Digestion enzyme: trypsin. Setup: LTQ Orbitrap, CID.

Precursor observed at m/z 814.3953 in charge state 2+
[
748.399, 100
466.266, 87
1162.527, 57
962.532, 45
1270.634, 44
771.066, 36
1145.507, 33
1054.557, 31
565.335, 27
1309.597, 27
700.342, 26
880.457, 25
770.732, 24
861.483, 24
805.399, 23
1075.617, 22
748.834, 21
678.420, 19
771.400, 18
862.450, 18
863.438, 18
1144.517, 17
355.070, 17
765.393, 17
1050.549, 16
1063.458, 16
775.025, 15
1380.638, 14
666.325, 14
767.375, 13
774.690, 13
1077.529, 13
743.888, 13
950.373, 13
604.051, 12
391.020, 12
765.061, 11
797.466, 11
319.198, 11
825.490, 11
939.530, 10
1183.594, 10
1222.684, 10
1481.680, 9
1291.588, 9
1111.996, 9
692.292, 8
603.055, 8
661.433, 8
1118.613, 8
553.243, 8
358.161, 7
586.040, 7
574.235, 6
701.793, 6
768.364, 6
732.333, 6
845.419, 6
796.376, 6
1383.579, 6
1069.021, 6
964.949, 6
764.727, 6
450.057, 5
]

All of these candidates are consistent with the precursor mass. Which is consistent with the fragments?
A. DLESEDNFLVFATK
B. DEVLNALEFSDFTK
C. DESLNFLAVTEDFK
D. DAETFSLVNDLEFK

The peptide is DLESEDNFLVFATK (A). b and y ions matched: 18 for A, 2 for B, 2 for C and 2 for D.

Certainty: 99%
Peak annotations:
ion	m/z
y3+	319.198
y4+	466.266
y5+	565.335
y6+	678.420
y7+	825.490
y8+	939.530
y9+	1054.557
y10+	1183.594
y11+	1270.634
y12++	700.342
b3+	358.161
b5+	574.235
b8+	950.373
b9+	1063.458
b10+	1162.527
b11+	1309.597
b12+	1380.638
b13+	1481.680
b10-H2O+	1144.517
b10-NH3+	1145.507
b11-H2O+	1291.588